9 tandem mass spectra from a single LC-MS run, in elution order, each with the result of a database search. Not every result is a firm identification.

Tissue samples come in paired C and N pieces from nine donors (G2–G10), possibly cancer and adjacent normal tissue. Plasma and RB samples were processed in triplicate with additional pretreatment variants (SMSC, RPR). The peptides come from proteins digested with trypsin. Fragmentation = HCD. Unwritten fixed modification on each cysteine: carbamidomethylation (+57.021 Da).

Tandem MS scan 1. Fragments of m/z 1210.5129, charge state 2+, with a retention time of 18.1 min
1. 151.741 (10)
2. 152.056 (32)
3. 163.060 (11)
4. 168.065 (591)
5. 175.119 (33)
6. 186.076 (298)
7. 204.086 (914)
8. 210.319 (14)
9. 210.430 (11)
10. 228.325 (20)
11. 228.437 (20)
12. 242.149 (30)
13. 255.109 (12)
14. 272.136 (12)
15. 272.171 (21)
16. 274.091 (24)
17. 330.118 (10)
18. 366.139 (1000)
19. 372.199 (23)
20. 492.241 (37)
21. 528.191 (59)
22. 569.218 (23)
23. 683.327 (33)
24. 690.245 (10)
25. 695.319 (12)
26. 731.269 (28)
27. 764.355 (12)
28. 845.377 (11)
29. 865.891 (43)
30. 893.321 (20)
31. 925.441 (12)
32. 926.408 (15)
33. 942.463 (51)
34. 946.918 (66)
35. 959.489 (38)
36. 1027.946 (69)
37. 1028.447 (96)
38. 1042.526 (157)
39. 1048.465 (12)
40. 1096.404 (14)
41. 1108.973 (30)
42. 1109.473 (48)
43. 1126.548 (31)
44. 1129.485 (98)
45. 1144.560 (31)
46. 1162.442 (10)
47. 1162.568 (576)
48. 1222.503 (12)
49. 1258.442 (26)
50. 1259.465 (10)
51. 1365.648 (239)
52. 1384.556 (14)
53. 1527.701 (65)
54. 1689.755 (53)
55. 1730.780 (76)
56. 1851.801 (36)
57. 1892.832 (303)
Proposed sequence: LQLSNDN[Glycan:HexNAc4Hex4]R
ID confidence: strong
Fragment ions:
y1	175.12
b2	242.15
y2-NH3	272.14
HexNAc-2H2O oxonium	168.07
HexNAc-H2O oxonium	186.08
HexNAc oxonium	204.09
HexHexNAc oxonium	366.14
Hex2HexNAc oxonium	528.19
Y2++	683.33
Y3++	764.36
Y4++	845.38
Y5++	926.41
Y0	959.49
Y1	1162.57
Y2	1365.65
Y3	1527.70
Y4	1689.76
Y5	1851.80

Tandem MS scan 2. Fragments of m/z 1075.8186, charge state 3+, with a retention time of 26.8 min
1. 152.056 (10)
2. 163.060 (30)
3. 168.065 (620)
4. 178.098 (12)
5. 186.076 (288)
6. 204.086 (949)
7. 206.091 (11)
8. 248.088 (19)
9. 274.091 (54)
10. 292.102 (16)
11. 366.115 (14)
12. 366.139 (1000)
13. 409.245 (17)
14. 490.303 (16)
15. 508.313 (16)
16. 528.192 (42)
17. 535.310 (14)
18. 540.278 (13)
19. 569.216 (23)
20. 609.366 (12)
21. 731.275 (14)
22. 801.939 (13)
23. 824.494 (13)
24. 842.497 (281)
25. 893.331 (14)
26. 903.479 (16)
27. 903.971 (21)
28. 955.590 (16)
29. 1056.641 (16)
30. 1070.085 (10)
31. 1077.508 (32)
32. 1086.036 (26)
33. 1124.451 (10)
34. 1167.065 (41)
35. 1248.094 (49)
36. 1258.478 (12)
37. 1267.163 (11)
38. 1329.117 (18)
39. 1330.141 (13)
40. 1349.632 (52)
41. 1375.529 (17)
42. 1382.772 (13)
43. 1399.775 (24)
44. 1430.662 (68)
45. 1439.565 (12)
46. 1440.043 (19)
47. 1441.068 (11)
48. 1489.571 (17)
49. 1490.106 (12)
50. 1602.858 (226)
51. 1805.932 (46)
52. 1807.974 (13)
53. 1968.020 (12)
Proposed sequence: ASNATLPPITVTSK with an N-glycan of about 1826 Da, composition not settled
ID confidence: strong
Fragment ions:
y5	535.31
y8	842.50
y9	955.59
y10	1056.64
y8-H2O	824.49
b6-H2O	540.28
HexNAc-2H2O oxonium	168.07
HexNAc-H2O oxonium	186.08
HexNAc oxonium	204.09
HexHexNAc oxonium	366.14
Hex2HexNAc oxonium	528.19
Y1++	801.94
Y2++	903.48
Y0	1399.78
Y1	1602.86
Y2	1805.93
Y3	1968.02
internal TLPP	409.25
internal PPITV	508.31

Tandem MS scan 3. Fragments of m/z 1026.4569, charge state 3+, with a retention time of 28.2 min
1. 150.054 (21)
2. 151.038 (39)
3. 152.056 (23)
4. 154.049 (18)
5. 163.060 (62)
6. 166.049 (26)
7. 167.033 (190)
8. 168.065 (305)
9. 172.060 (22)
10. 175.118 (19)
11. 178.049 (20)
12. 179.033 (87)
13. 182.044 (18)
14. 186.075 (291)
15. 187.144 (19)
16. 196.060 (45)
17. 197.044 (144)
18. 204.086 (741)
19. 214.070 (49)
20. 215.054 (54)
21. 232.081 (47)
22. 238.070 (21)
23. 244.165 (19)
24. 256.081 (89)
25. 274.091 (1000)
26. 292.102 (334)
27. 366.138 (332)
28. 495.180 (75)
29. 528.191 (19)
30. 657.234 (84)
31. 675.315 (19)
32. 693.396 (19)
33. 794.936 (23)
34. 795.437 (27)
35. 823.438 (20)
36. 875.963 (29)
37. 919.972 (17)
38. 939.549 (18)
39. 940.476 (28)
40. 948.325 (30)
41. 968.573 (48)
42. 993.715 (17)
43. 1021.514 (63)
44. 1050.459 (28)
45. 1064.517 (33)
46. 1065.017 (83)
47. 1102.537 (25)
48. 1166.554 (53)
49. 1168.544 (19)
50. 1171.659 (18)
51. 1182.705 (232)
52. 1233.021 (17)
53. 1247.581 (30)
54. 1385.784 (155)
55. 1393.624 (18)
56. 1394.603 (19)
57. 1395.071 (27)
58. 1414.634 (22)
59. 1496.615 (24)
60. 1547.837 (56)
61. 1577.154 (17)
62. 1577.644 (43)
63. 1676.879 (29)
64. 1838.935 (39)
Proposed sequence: no confident match

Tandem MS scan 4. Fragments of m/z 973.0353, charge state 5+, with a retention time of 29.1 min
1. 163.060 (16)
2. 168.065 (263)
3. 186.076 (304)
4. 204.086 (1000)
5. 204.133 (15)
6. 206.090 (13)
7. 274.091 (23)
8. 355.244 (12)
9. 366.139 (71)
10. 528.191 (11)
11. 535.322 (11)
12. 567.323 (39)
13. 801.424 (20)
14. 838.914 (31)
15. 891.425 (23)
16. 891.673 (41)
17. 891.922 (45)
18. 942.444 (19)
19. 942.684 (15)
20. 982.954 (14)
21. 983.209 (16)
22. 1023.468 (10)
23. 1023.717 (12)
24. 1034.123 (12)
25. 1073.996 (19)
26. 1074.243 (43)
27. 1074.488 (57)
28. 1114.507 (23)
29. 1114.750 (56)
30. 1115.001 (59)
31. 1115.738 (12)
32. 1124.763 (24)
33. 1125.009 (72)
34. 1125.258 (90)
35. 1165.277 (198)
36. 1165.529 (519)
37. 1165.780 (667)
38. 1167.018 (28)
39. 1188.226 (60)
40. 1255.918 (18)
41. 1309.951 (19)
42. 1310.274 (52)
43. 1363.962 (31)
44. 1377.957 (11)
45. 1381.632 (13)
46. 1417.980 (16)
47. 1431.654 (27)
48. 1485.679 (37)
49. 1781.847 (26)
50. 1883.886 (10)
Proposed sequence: VVRPDSELGERPPEDN[Glycan:HexNAc5Hex3]QSFQYDHEAFLGK
ID confidence: strong
Fragment ions:
y2	204.13
y5	535.32
y7	801.42
b3	355.24
b5	567.32
b15++	838.91
HexNAc-2H2O oxonium	168.07
HexNAc-H2O oxonium	186.08
HexNAc oxonium	204.09
HexHexNAc oxonium	366.14
Hex2HexNAc oxonium	528.19
Y1++++	891.43
Y1+++	1188.23
Y2+++	1255.92
Y4+++	1363.96
Y5+++	1417.98
Y1++	1781.85
Y1++++ M+1	891.67
Y1++++ M+2	891.92

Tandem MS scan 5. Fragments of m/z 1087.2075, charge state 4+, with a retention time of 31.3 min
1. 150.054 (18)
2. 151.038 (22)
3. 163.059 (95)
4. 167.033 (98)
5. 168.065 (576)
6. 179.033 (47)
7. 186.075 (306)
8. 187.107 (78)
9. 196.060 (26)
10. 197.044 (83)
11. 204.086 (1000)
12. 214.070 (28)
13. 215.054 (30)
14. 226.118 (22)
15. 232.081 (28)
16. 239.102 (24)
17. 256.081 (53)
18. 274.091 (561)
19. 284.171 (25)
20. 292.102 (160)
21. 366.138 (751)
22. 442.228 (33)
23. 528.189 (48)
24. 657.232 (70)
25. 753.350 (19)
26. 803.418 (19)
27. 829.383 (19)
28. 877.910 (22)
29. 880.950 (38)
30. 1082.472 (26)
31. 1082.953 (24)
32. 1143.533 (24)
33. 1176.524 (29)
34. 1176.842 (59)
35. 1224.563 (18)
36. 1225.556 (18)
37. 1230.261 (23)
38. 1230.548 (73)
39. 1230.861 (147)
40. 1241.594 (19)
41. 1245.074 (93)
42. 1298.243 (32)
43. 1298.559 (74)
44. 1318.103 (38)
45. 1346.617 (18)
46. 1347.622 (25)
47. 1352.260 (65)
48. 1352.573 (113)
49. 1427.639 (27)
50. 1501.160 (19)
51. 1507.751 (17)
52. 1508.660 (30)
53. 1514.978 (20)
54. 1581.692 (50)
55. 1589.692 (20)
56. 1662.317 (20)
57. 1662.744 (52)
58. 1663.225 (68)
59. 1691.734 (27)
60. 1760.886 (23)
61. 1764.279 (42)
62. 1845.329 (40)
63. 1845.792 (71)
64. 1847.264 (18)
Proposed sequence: no peptide assigned

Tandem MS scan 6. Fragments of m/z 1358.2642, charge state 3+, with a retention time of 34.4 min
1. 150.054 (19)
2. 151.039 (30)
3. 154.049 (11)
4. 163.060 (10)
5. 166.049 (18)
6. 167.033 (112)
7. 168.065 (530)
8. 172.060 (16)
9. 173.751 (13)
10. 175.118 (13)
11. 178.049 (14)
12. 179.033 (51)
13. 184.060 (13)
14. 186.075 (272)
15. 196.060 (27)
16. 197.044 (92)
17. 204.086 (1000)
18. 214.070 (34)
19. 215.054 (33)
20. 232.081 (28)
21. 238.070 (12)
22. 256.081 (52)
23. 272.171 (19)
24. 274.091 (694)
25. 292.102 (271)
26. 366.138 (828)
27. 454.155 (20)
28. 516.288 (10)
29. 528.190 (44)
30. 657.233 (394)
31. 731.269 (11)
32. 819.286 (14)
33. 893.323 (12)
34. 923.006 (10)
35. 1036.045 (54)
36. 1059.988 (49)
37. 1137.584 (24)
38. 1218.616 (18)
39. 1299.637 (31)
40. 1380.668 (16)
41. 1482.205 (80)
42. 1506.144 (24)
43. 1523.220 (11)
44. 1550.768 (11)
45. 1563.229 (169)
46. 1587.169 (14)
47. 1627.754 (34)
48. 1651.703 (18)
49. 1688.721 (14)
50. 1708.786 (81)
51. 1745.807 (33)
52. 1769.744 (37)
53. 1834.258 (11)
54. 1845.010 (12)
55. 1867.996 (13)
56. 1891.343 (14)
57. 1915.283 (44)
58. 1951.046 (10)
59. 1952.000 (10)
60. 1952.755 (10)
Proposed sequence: none found

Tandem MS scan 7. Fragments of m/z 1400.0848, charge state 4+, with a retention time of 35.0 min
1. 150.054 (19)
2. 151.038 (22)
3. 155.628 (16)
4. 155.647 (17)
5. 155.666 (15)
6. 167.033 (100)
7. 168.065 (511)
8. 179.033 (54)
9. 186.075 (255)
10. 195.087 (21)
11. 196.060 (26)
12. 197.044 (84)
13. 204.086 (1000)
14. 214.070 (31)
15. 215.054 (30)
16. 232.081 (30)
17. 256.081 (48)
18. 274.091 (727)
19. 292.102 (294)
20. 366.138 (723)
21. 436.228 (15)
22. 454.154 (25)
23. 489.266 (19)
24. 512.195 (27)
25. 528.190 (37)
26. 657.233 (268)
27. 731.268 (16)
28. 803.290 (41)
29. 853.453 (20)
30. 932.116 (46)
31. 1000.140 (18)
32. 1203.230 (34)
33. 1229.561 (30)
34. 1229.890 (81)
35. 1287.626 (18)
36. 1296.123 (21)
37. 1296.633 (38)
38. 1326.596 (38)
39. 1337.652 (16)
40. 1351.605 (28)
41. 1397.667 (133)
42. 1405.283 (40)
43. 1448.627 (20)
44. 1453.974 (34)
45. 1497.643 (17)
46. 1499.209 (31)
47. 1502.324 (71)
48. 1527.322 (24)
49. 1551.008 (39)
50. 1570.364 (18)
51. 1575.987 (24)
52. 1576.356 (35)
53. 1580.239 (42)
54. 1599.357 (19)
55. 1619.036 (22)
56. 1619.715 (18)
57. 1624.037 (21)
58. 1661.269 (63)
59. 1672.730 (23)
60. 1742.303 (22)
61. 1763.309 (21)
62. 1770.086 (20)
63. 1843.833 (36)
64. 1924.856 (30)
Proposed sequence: no confident match

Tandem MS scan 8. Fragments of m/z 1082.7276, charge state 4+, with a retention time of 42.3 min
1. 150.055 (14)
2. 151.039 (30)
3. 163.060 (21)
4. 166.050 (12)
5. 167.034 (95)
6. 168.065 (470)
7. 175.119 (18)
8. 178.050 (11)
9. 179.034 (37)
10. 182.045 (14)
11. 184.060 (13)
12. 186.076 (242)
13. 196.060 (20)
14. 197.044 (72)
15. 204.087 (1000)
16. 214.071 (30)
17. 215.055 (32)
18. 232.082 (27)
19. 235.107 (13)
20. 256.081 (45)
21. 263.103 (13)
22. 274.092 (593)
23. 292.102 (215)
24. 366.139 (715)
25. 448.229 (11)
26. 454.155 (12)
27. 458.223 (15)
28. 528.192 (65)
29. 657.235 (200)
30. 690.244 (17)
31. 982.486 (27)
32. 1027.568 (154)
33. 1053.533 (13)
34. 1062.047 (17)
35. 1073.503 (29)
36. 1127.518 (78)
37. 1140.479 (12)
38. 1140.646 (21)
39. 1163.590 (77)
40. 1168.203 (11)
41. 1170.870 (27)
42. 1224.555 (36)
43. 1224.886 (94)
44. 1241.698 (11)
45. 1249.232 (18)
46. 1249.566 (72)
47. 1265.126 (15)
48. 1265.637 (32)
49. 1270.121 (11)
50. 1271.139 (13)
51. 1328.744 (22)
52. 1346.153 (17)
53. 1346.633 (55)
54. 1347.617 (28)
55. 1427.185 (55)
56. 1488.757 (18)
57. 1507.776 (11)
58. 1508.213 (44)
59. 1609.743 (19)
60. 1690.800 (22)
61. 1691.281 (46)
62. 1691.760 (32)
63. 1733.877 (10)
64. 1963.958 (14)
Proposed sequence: DFVNCSTLPALNLASWR, glycosylated (about 2362 Da of glycan, composition uncertain), taking the precursor as the M+2 isotope peak
ID confidence: strong
Fragment ions:
y1	175.12
y3	448.23
y9	1027.57
y10	1140.65
y11	1241.70
y12	1328.74
y13	1488.76
b2	263.10
a2	235.11
HexNAc-2H2O oxonium	168.07
HexNAc-H2O oxonium	186.08
HexNAc oxonium	204.09
HexHexNAc oxonium	366.14
Hex2HexNAc oxonium	528.19
Y0++	982.49
Y4++	1347.62
Y0	1963.96

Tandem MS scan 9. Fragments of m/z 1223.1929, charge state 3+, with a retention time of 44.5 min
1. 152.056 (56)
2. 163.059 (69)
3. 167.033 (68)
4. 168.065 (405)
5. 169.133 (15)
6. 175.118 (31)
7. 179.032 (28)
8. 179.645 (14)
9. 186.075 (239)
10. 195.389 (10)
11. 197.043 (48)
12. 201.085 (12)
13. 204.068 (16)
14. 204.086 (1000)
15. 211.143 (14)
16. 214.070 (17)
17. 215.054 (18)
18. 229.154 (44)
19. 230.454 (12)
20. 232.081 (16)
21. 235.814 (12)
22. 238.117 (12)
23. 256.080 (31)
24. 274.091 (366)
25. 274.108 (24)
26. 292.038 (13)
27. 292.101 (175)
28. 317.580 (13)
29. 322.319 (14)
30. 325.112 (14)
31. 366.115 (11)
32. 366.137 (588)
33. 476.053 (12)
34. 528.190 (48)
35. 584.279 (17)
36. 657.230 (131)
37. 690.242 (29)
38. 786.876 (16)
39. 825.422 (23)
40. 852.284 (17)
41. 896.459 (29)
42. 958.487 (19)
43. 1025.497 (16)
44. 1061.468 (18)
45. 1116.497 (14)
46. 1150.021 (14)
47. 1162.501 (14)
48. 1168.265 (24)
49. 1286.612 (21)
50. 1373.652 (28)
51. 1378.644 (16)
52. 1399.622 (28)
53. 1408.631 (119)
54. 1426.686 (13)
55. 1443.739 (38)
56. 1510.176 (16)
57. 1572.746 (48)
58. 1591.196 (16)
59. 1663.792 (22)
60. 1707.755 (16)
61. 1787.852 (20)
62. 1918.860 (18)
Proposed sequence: FYATNDTEVAQSNFEALQDFFR carrying about 1054 Da of N-glycan of unsettled composition
ID confidence: strong
Fragment ions:
y1	175.12
y4	584.28
y6	825.42
y7	896.46
y8	1025.50
y10	1286.61
y11	1373.65
y13	1572.75
y13++	786.88
y19++	1116.50
HexNAc-2H2O oxonium	168.07
HexNAc-H2O oxonium	186.08
HexNAc oxonium	204.09
HexHexNAc oxonium	366.14
Hex2HexNAc oxonium	528.19
Y1++	1408.63
Y2++	1510.18
Y3++	1591.20
internal EA	201.09